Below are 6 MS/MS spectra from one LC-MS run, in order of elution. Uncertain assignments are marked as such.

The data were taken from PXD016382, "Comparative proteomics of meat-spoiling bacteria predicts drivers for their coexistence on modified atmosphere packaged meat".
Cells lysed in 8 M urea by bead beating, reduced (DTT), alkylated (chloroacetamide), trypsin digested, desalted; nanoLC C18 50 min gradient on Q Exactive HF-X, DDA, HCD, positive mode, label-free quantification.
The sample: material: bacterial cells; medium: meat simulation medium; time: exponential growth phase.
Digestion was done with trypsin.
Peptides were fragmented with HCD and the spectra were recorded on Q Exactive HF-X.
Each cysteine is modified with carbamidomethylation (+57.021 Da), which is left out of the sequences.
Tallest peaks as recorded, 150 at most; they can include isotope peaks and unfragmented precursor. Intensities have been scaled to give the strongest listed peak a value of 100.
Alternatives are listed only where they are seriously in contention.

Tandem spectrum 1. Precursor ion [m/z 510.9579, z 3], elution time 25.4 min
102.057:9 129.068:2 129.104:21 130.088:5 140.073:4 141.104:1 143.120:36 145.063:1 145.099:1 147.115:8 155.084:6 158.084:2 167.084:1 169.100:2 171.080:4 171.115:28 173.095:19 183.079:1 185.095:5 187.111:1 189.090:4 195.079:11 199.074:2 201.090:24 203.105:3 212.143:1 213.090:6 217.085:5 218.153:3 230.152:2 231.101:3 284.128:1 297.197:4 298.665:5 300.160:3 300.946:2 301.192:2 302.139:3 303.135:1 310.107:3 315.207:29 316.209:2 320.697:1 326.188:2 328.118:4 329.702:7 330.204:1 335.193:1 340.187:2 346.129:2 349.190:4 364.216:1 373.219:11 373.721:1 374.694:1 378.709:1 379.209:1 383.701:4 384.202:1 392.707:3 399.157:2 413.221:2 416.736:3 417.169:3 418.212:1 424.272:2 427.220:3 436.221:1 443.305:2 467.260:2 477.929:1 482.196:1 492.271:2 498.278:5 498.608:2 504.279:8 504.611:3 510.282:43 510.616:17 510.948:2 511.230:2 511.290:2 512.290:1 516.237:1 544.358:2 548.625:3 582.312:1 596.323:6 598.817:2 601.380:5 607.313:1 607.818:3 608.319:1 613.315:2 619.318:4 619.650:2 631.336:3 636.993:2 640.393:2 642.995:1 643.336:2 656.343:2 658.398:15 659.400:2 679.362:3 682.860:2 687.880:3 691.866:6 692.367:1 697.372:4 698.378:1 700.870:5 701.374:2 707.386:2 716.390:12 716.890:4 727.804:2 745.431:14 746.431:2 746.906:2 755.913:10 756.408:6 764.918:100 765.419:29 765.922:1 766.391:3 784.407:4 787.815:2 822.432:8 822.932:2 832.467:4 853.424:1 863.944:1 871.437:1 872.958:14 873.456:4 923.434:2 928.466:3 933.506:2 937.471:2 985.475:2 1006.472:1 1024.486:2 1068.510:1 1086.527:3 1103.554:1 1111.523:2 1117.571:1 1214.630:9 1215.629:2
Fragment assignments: none
Hits: unassigned
Precursor neutral mass: 1529.852 Da

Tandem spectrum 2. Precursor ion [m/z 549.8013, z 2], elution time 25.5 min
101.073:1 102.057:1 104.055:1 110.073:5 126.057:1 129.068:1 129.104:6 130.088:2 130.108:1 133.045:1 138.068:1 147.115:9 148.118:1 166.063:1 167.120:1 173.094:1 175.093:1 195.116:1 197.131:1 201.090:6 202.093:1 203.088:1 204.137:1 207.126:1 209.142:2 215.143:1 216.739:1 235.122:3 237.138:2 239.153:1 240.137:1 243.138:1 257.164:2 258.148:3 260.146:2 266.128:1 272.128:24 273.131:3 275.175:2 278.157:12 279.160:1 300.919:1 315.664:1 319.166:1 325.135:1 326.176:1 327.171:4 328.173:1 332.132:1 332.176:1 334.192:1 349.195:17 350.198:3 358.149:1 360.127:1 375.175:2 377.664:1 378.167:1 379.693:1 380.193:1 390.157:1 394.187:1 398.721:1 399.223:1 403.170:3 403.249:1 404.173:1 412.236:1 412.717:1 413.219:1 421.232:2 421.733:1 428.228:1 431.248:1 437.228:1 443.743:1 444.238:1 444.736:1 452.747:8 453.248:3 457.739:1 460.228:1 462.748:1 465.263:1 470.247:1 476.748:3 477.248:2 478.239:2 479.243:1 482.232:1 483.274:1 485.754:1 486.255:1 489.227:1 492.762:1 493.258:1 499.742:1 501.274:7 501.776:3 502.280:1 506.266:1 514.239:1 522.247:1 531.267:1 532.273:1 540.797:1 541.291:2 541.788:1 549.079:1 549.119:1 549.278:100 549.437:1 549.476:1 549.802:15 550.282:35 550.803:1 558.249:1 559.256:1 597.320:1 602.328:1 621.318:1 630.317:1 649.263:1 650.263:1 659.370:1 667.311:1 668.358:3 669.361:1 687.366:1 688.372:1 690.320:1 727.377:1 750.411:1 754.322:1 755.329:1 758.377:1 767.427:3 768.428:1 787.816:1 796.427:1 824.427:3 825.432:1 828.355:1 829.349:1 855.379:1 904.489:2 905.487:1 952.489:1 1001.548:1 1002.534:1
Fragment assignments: y1 = 147.115, y2 = 275.175, y3 = 412.236, y4 = 483.274, y5 = 597.320, y6 = 668.358, y7 = 767.427, y8 = 904.489, y8++ = 452.747, y9 = 1001.548, y9++ = 501.274, b2 = 195.116, b3 = 332.176, b4 = 431.248, b7 = 687.366, b8 = 824.427, b8++ = 412.717, b9 = 952.489, b9++ = 476.748, y1-H2O = 129.104, y1-NH3 = 130.088, y2-H2O = 257.164, y2-NH3 = 258.148, y4-H2O = 465.263, y8-NH3++ = 444.238, y9-NH3++ = 492.762, a2 = 167.120, a4 = 403.249, a7 = 659.370, a8 = 796.427, parent-H2O++ = 540.797, parent-NH3++ = 541.291, parent++ = 549.802, PHV internal = 334.192, ANAH internal = 394.187, immonium Q = 101.073, immonium H = 110.073, y1-H2O iso1 = 130.108, y1 iso1 = 148.118, b8++ iso1 = 413.219, y8-NH3++ iso1 = 444.736, y8++ iso1 = 453.248, b9++ iso1 = 477.248, y9++ iso1 = 501.776, y9++ iso2 = 502.280, parent-NH3++ iso1 = 541.788, y6 iso1 = 669.361, b7 iso1 = 688.372, y7 iso1 = 768.428, b8 iso1 = 825.432, y8 iso1 = 905.487
Hits:
  PPHVANAHQK	99%
PTMs: none
Error: +13.7 ppm
Bond coverage: 9 of 9
Precursor neutral mass: 1097.588 Da
Specificity: one end was not made by the enzyme

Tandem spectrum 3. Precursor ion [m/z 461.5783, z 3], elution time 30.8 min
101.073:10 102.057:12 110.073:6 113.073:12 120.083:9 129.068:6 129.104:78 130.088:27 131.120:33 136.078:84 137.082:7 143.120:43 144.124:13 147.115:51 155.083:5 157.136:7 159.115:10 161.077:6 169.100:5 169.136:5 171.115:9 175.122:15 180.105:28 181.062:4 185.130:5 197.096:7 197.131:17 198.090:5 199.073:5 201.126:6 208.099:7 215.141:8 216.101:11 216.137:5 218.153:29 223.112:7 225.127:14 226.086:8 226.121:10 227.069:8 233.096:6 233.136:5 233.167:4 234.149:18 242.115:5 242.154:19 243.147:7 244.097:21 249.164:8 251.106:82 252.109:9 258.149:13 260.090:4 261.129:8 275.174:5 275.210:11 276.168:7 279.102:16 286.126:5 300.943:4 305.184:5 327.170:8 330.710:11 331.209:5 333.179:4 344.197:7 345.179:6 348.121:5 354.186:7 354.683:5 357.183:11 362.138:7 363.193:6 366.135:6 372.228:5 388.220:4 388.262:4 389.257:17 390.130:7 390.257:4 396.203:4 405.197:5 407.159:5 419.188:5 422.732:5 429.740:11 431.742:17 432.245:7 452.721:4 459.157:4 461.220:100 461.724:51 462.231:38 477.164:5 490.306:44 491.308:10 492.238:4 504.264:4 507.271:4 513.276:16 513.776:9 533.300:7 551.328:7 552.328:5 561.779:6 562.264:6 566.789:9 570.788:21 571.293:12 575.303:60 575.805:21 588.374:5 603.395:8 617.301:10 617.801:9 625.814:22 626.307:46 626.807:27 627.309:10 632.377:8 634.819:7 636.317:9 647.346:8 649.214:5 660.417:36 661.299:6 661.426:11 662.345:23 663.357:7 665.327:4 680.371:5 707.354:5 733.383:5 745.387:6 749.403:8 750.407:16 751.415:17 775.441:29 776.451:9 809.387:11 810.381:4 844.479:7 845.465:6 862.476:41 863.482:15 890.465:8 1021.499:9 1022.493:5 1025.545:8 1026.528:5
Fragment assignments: y1 = 147.115, y2 = 275.210, y3 = 389.257, y4 = 490.306, y5 = 603.395, y6 = 660.417, y6++ = 330.710, y7 = 775.441, y7++ = 388.220, y8 = 862.476, y8++ = 431.742, y9 = 1025.545, y9++ = 513.276, y10++ = 570.788, y11++ = 634.819, b2 = 242.154, b3 = 357.183, y1-H2O = 129.104, y1-NH3 = 130.088, y3-NH3 = 372.228, y8-H2O++ = 422.732, y9-H2O++ = 504.264, y10-H2O++ = 561.779, y11-H2O++ = 625.814, y11-NH3++ = 626.307, b2-NH3 = 225.127, SDG internal = 260.090, TNK internal = 344.197, DYS-H2O internal = 348.121, DYS internal = 366.135, immonium Q = 101.073, immonium Y = 136.078, immonium Y iso1 = 137.082, y6++ iso1 = 331.209, y3 iso1 = 390.257, y8++ iso1 = 432.245, y4 iso1 = 491.308, y9++ iso1 = 513.776, y10++ iso1 = 571.293, y11-NH3++ iso1 = 626.807, y11-NH3++ iso2 = 627.309, y6 iso1 = 661.426, y8 iso1 = 863.482
Hits:
  IQDYSDGLTNKK picked at isotope +1	99%
PTMs: none
Bond coverage: 11 of 11
Precursor neutral mass: 1381.713 Da (M+1 peak)

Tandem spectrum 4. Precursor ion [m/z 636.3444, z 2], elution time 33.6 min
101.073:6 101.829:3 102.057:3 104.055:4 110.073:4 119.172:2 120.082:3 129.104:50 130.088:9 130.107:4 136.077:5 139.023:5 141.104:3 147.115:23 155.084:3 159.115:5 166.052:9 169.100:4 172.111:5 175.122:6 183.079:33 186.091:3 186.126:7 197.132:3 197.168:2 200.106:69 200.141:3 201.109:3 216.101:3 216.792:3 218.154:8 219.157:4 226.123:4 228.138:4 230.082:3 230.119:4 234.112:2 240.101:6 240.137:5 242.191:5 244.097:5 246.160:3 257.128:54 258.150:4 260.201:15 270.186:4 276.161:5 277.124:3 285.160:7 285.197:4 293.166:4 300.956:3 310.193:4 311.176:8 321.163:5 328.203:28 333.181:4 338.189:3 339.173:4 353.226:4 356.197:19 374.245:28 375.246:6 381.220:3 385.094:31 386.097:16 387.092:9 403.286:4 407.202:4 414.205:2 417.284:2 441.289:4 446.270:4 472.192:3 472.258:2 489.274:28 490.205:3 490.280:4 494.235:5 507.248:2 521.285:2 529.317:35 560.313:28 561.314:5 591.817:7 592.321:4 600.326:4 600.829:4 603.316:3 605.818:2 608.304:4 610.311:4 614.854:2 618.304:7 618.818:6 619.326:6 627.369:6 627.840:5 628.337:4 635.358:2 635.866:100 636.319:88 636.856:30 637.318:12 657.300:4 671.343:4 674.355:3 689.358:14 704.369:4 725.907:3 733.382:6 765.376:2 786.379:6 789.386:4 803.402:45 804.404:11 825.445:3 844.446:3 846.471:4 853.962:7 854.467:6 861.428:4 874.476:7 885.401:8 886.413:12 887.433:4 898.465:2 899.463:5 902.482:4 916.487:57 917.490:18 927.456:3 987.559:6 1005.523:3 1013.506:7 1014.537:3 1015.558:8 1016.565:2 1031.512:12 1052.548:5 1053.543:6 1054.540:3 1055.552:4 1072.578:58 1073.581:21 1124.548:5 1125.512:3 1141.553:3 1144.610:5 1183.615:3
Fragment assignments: y1 = 147.115, y2 = 260.201, y3 = 374.245, y4 = 489.274, y5 = 560.313, y6 = 689.358, y7 = 803.402, y8 = 916.487, y9 = 1015.558, y10 = 1072.578, b2 = 200.106, b3 = 257.128, b4 = 356.197, y1-H2O = 129.104, y1-NH3 = 130.088, y2-H2O = 242.191, y6-H2O = 671.343, y7-NH3 = 786.379, y8-NH3 = 899.463, y10-NH3 = 1055.552, y11-NH3 = 1183.615, y11-H2O++ = 591.817, b2-NH3 = 183.079, b3-NH3 = 240.101, b4-H2O = 338.189, b4-NH3 = 339.173, a2 = 172.111, a4 = 328.203, QG internal = 186.091, IN-CO internal = 200.141, NE-CO internal = 216.101, IN internal = 228.138, N[Deamidated]N internal = 230.082, NE internal = 244.097, GVI internal = 270.186, QGV internal = 285.160, AN[Deamidated]NL internal = 414.205, immonium Q = 101.073, immonium E = 102.057, y1-H2O iso1 = 130.107, b2 iso1 = 201.109, y3 iso1 = 375.246, y4 iso1 = 490.280, y5 iso1 = 561.314, y11-H2O++ iso1 = 592.321, y7 iso1 = 804.404, y8 iso1 = 917.490, y9 iso1 = 1016.565, y10 iso1 = 1073.581
Hits:
  AQGVINEAN[Deamidated]NLK	90%
  AQGVINEANN[Deamidated]LK	5%
PTMs: deamidation on N9
Error: +17.7 ppm
Bond coverage: 10 of 11
Protein: Peptide chain release factor 2 (prfB, A0A7Z8G717)
Precursor neutral mass: 1270.674 Da

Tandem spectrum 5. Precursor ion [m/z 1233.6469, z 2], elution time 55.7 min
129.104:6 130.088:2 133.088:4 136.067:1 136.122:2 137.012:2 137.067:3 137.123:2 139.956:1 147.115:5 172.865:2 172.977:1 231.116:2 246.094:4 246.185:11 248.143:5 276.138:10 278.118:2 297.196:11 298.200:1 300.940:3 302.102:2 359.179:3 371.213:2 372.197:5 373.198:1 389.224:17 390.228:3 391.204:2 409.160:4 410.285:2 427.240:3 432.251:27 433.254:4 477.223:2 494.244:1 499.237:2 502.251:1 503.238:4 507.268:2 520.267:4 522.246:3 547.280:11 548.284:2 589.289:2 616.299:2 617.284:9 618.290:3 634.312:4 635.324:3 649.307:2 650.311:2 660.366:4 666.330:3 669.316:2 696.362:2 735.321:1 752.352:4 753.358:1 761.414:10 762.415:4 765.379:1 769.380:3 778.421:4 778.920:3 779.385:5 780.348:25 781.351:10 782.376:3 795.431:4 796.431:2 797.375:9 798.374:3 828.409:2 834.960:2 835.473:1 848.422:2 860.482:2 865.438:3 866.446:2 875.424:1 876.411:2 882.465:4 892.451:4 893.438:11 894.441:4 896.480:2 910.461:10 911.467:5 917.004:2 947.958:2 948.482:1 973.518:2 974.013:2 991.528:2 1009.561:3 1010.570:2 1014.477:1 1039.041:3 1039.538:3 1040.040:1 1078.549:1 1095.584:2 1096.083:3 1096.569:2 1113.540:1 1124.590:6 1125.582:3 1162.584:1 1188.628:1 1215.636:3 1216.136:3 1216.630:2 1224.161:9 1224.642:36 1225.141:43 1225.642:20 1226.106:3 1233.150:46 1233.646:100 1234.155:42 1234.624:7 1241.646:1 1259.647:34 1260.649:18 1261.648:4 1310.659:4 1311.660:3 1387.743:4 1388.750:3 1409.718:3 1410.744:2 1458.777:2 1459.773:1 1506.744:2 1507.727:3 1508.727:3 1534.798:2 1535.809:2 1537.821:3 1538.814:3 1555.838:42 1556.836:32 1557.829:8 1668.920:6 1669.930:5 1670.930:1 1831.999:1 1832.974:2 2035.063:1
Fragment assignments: y1 = 147.115, y2 = 246.185, y4 = 432.251, y5 = 547.280, y6 = 660.366, y7 = 761.414, y8 = 860.482, y9 = 991.528, y11 = 1162.584, y12 = 1259.647, y13 = 1387.743, y14 = 1458.777, y15 = 1555.838, y15++ = 778.421, y16 = 1668.920, y16++ = 834.960, y17 = 1831.999, y18++ = 973.518, y19++ = 1039.041, y20++ = 1095.584, b2 = 276.138, b3 = 389.224, b4 = 520.267, b5 = 634.312, b6 = 797.375, b7 = 910.461, b9 = 1078.549, y1-H2O = 129.104, y1-NH3 = 130.088, y12-H2O = 1241.646, y15-H2O = 1537.821, b3-H2O = 371.213, b3-NH3 = 372.197, b4-H2O = 502.251, b4-NH3 = 503.238, b5-H2O = 616.299, b5-NH3 = 617.284, b6-NH3 = 780.348, b7-H2O = 892.451, b7-NH3 = 893.438, a2 = 248.143, a6 = 769.380, a7 = 882.465, parent-NH3++ = 1224.642, parent++ = 1233.150, MN internal = 246.094, NY internal = 278.118, PAK internal = 297.196, DGE internal = 302.102, LMN internal = 359.179, NYL internal = 391.204, MNY internal = 409.160, LPAK internal = 410.285, PGNMV internal = 499.237, LMNY internal = 522.246, PAK internal iso1 = 298.200, b3-NH3 iso1 = 373.198, b3 iso1 = 390.228, y4 iso1 = 433.254, y5 iso1 = 548.284, b5-NH3 iso1 = 618.290, y7 iso1 = 762.415, y15++ iso1 = 778.920, b6-NH3 iso1 = 781.351, b6 iso1 = 798.374, b7-NH3 iso1 = 894.441, b7 iso1 = 911.467, y18++ iso1 = 974.013, y19++ iso1 = 1039.538, y19++ iso2 = 1040.040, y20++ iso1 = 1096.083, parent-NH3++ iso1 = 1225.141, parent-NH3++ iso2 = 1225.642, parent++ iso1 = 1233.646, parent++ iso2 = 1234.155, y12 iso1 = 1260.649, y12 iso2 = 1261.648, y13 iso1 = 1388.750, y14 iso1 = 1459.773, y15-H2O iso1 = 1538.814, y15 iso1 = 1556.836, y15 iso2 = 1557.829, y16 iso1 = 1669.930, y16 iso2 = 1670.930
Hits:
  QFLMNYLPAKPGNMVTIDGEVK picked at isotope +1	99%
PTMs: none
Bond coverage: 18 of 21
Protein: tRNA-specific 2-thiouridylase MnmA (mnmA, A0A5F0N084)
Precursor neutral mass: 2465.279 Da (M+1 peak)

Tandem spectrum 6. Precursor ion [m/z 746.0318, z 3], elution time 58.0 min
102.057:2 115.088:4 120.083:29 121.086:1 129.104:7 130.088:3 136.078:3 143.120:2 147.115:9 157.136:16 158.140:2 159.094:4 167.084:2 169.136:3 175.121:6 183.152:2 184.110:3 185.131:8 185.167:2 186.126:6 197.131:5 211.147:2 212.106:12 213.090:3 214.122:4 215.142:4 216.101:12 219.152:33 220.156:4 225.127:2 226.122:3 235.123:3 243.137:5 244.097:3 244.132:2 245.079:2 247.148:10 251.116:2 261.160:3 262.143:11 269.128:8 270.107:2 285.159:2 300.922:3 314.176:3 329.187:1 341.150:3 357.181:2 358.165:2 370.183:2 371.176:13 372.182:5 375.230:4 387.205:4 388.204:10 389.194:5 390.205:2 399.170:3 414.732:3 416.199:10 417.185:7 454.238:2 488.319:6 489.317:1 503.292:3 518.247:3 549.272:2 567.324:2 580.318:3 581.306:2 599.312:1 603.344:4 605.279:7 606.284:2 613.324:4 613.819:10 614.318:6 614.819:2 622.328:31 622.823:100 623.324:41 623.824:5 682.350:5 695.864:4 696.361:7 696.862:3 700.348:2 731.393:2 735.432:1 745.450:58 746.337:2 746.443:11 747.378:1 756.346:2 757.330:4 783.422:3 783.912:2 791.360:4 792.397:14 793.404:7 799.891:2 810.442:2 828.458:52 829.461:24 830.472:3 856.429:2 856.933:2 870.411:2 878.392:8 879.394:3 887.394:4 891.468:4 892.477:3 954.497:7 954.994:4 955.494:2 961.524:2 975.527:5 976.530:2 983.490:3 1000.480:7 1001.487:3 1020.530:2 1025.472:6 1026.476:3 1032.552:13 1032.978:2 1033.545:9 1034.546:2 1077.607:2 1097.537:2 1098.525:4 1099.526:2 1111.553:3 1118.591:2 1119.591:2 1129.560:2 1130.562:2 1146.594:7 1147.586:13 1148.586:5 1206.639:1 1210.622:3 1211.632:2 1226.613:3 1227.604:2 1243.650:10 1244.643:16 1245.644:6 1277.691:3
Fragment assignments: y1 = 175.121, y3 = 387.205, y4 = 518.247, y5 = 605.279, y6 = 791.360, y7 = 878.392, y8 = 1025.472, b4 = 329.187, b9 = 887.394, b10 = 1000.480, b11 = 1097.537, b11++ = 549.272, b12 = 1210.622, y4-NH3++ = 251.116, a2 = 143.120, immonium F = 120.083, immonium W = 159.094, immonium F iso1 = 121.086, y5 iso1 = 606.284, y7 iso1 = 879.394, b10 iso1 = 1001.487, y8 iso1 = 1026.476, b12 iso1 = 1211.632
Hits:
  VAGTGDRDDLPLFSWSMPDR picked at isotope +1	90%
PTMs: none
Bond coverage: 11 of 19
Precursor neutral mass: 2235.074 Da (M+1 peak)